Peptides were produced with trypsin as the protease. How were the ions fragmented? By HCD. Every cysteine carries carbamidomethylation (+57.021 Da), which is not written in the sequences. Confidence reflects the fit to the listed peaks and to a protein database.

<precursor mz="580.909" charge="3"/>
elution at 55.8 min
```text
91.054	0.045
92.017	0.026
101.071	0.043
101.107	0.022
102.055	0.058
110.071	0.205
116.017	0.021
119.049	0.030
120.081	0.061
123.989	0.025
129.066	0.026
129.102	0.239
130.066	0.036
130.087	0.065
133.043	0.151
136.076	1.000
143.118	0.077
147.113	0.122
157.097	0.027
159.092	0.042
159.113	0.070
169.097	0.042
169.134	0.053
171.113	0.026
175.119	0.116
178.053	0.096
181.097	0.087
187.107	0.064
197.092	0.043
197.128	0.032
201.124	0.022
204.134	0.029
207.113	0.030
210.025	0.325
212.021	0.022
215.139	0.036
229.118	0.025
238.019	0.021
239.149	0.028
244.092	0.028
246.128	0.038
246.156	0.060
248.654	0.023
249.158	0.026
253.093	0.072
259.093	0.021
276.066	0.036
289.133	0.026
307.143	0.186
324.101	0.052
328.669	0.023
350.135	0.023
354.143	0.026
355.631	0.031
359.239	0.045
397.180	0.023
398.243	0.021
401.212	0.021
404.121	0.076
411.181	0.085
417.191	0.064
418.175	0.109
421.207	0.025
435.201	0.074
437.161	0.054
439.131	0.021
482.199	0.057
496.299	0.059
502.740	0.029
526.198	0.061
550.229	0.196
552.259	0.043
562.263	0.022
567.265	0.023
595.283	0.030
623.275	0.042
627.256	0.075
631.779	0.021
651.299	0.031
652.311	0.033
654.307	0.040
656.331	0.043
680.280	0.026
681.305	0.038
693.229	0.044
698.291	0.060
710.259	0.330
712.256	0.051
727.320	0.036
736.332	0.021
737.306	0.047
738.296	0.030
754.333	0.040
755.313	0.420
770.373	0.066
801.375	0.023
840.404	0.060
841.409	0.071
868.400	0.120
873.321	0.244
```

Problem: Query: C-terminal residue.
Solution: Lysine, written K.

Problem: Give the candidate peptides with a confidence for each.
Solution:
  CIHN[Deamidated]TAGIYCDQCK | 0.99

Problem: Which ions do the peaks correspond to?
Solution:
immonium Q 101.071
immonium K 101.107
immonium H 110.071
int. AG 129.066
y1-18 129.102
y1-17 130.087
a1 133.043
immonium Y 136.076
int. GI-28 143.118
y1 147.113
int. GI 171.113
int. DQ 244.092
a2 246.128
int. HN[Deamidated] 253.093
int. CD 276.066
y2-18 289.133
y2 307.143
int. YC 324.101
int. HN[Deamidated]T 354.143
y5^2 355.631
int. CDQ 404.121
b3 411.181
y3-18 417.191
y3-17 418.175
y3 435.201
y6^2 437.161
int. YCD 439.131
y4 550.229
b5 627.256
b6-18 680.280
y5-17 693.229
b6 698.291
y5 710.259
a7 727.320
b7-18 737.306
b7 755.313
a8 840.404
b8 868.400
y6 873.321

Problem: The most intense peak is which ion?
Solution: Identity of m/z 136.076: immonium Y - the immonium ion of tyrosine.

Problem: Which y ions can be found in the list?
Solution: y1, y2, y3, y4, y5 and y6.

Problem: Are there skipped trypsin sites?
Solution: There are none.

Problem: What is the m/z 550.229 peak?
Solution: The peak at m/z 550.229 belongs to y4, i.e. the last 4 residues (DQCK), charge 1+.